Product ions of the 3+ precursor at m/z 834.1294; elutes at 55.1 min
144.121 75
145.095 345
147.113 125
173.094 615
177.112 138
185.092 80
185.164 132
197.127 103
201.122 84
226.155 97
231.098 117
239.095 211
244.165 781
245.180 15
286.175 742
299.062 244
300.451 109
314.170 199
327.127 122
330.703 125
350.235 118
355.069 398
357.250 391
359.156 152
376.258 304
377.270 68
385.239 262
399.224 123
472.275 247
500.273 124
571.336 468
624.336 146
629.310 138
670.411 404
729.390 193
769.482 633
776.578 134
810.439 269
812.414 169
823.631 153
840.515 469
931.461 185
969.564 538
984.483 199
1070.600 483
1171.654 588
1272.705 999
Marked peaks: 147.113 is y1+, 244.165 is y2+, 357.250 is y3+, 472.275 is y4+, 571.336 is y5+, 670.411 is y6+, 769.482 is y7+, 840.515 is y8+, 969.564 is y9+, 1070.600 is y10+, 1171.654 is y11+, 1272.705 is y12+, 173.094 is b2+, 286.175 is b3+, 385.239 is b4+, 500.273 is b5+, 729.390 is b8+, 226.155 is y2-H2O+, 624.336 is b7-H2O+, 810.439 is b9-H2O+, 984.483 is b11-H2O+, 145.095 is a2+, 201.122 is int(SL), 231.098 is int(TE), 314.170 is int(VVD), 399.224 is int(ALVD)
Match: TALVDAASVSSLLTTTEAVVVDLPK
Chance of being right: 0.99
PTMs: none; Molecular formula: C110H190N26O39; Calculated monoisotopic mass: 2499.3684 Da; Explained intensity: 75%; Bond coverage: 17 of 24; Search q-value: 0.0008; Neutral mass: 2499.366 Da

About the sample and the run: Biological source: Arabidopsis thaliana. Digestion enzyme: trypsin.